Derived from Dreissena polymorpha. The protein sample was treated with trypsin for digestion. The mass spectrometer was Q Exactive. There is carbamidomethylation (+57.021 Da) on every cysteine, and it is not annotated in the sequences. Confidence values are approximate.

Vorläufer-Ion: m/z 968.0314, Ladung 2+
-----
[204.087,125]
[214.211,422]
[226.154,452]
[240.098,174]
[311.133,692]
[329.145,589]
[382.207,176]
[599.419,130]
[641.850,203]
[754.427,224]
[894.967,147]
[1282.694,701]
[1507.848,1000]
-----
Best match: EQAVPKPVGGEDEPVKKK
P(correct): 0.90
Mods: none
Theoretical neutral mass: 1934.0473 Da
Precursor error: +0.5 ppm
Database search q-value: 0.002
Protein: Large ribosomal subunit protein uL22 (DPMN_110398, A0A9D4KBY9)
Species: Dreissena polymorpha
Residues whose order the peaks leave open: E1-A3, P5-K6, P7-E13, P14-K17
Interpreted peaks:
int(PK)	226.154
b2-H2O	240.098
b3-H2O	311.133
b3	329.145
y5	599.419
y12++	641.850
y14++	754.427
b17++	894.967
y12	1282.694
y14	1507.848